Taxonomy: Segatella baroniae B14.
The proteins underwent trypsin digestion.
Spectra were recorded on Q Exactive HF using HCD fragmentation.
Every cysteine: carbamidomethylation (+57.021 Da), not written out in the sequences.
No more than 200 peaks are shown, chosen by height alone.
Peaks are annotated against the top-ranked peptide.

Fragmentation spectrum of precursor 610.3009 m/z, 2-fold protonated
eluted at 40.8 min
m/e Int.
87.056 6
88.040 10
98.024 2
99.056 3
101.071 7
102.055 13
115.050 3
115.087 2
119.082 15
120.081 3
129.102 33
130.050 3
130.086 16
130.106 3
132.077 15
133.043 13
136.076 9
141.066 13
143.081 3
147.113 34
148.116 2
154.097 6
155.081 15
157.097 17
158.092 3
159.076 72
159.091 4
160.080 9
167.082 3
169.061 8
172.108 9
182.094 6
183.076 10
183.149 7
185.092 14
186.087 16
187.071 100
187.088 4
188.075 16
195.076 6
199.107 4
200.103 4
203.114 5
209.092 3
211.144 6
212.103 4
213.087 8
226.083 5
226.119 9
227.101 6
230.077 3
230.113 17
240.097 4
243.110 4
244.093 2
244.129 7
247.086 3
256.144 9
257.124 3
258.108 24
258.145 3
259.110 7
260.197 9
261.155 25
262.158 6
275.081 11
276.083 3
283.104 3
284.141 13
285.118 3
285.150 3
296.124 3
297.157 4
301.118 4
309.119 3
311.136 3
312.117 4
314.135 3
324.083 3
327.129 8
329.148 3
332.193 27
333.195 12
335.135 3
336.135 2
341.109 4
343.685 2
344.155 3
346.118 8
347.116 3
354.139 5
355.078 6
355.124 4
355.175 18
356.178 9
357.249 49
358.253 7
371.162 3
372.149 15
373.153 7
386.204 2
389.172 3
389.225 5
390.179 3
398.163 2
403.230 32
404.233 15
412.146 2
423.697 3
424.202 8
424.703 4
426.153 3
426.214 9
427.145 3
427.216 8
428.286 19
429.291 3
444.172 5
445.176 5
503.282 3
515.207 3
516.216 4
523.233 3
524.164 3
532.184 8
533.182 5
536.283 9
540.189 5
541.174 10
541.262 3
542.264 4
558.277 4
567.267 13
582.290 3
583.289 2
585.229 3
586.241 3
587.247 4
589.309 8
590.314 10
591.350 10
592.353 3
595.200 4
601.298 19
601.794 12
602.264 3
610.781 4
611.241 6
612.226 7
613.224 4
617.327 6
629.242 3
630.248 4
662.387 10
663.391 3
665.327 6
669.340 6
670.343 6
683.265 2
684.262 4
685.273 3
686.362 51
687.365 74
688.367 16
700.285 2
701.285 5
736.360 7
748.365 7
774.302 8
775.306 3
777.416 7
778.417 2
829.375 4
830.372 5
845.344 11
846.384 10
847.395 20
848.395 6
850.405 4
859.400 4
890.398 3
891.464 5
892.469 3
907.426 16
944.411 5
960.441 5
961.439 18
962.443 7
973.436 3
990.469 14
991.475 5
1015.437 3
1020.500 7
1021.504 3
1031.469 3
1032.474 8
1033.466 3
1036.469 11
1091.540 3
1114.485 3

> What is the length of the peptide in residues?
It contains 11 residues.

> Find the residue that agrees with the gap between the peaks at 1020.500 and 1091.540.
The distance between the peaks is 71.040, which fits the residue mass of alanine (A), 71.037.

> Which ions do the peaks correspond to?
147.113 = y1 | 260.197 = y2 | 357.249 = y3 | 428.286 = y4 | 591.350 = y5 | 662.387 = y6 | 777.416 = y7 | 891.464 = y8 | 1020.500 = y9 | 1091.540 = y10 | 200.103 = b2 | 329.148 = b3 | 129.102 = y1-H2O | 130.086 = y1-NH3 | 182.094 = b2-H2O | 183.076 = b2-NH3 | 311.136 = b3-H2O | 312.117 = b3-NH3 | 612.226 = b6-NH3 | 774.302 = b7-H2O | 845.344 = b8-H2O | 101.071 = a1 | 172.108 = a2 | 601.298 = p-H2O 2+ | 87.056 = imm N | 88.040 = imm D | 102.055 = imm E | 136.076 = imm Y | 130.106 = y1-H2O 13C | 148.116 = y1 13C | 358.253 = y3 13C | 429.291 = y4 13C | 592.353 = y5 13C | 601.794 = p-H2O 2+ 13C | 613.224 = b6-NH3 13C | 663.391 = y6 13C | 775.306 = b7-H2O 13C | 778.417 = y7 13C | 892.469 = y8 13C | 1021.504 = y9 13C

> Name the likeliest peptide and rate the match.
- QAENDAYAPLK, probability 0.99
Probable co-eluting peptide: DAANCPWAANK, charge 2, m/z 609.27; its peaks: 187.071 = b2 | 258.108 = b3 | 261.155 = y2 | 332.193 = y3 | 372.149 = b4 | 403.230 = y4 | 532.184 = b5 | 589.309 = y5 | 686.362 = y6 | 960.441 = y8 | 1031.469 = y9